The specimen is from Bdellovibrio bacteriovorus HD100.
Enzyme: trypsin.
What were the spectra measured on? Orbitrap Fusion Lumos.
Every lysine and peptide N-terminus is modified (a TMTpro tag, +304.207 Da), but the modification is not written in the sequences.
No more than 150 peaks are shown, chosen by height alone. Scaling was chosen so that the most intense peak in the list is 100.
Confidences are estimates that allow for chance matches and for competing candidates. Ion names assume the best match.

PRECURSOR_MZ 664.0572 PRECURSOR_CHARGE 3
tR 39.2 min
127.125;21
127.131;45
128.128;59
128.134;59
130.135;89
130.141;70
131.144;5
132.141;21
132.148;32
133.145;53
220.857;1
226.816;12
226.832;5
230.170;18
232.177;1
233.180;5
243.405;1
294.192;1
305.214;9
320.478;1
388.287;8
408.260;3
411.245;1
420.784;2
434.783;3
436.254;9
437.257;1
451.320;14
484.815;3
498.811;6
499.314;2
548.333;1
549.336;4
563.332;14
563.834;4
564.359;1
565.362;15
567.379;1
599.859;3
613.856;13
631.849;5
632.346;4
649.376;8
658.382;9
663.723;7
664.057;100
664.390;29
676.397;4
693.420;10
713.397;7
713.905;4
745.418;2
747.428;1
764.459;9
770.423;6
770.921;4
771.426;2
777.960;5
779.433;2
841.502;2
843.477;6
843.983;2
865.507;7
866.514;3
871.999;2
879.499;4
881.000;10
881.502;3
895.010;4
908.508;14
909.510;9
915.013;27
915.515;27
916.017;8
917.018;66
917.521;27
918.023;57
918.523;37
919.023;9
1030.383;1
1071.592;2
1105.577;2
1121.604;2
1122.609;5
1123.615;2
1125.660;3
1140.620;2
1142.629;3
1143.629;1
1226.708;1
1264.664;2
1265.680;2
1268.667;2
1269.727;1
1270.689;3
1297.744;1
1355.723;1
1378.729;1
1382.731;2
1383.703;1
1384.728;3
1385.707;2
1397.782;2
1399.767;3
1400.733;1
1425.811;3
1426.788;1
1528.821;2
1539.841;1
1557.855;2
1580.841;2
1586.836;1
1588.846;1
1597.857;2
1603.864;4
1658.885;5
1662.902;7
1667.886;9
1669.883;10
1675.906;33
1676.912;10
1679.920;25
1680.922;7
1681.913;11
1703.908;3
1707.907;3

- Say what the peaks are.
  y1 +K 451.320
y2 +N 565.362
y3 +Q 693.420
y4 +A 764.459
y5 +T 865.507
y7 +QE 1122.609
y8²⁺ +K 777.960
b1 +M 436.254
b2²⁺ +K 434.783
b3²⁺ +Q 498.811
b4 +E 1125.660
b4²⁺ 563.332
b5 +T 1226.708
b5²⁺ 613.856
b6 +A 1297.744
b6²⁺ 649.376
b7 +Q 1425.811
b7²⁺ 713.397
b8 +N 1539.841
b8²⁺ 770.423
y2-NH3 548.333
y3-NH3 676.397
y4-NH3 747.428
y7-NH3 1105.577
a1 408.260
precursor-NH3³⁺ 658.382
precursor³⁺ 664.057
tag ion 305.214
reporter 127.125
reporter 127.131
reporter 128.128
reporter 128.134
reporter 130.135
reporter 130.141
reporter 131.144
reporter 132.141
reporter 132.148
reporter 133.145
b1 isotope 437.257
b3²⁺ isotope 499.314
b4²⁺ isotope 563.834
precursor³⁺ isotope 664.390
b7²⁺ isotope 713.905
b8²⁺ isotope 770.921
b8²⁺ 2nd isotope 771.426
y5 isotope 866.514
y7 isotope 1123.615

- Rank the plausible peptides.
  MKQETAQNK, probability 99%

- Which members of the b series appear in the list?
  b1, b2, b3, b4, b5, b6, b7 and b8.